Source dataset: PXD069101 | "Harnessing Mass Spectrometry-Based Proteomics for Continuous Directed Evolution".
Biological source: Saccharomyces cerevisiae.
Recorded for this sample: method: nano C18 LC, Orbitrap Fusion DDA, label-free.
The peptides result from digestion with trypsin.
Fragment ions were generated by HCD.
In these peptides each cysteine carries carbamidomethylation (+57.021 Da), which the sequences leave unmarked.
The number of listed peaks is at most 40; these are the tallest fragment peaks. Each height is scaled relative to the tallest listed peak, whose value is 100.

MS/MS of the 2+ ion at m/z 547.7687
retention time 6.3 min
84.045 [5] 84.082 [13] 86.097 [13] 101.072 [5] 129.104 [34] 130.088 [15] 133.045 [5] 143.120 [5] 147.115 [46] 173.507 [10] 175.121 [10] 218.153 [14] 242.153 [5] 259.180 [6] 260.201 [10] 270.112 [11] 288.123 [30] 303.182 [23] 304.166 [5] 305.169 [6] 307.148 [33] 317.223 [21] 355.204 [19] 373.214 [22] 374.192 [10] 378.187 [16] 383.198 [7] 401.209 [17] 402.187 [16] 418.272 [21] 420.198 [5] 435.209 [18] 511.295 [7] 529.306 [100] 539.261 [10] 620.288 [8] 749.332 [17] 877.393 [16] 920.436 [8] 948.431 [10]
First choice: YRGNEEQAK
Posterior probability: 99%
Also possible: n/a
Mods: none | Formula: C45H71N15O17 | Monoisotopic mass: 1093.5152 Da | Bonds covered: 4 of 8 | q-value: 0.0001 | Species: Saccharomyces cerevisiae
Assigned peaks: 147.115: y1; 129.104: y1-H2O; 749.332: b6; 877.393: b7; 130.088: y1-NH3; 218.153: y2; 84.082: imm(K-NH3); 539.261: precursor-NH3^2+; 948.431: b8; 920.436: a8; 620.288: b5; 101.072: imm(Q); 84.045: imm(E-H2O)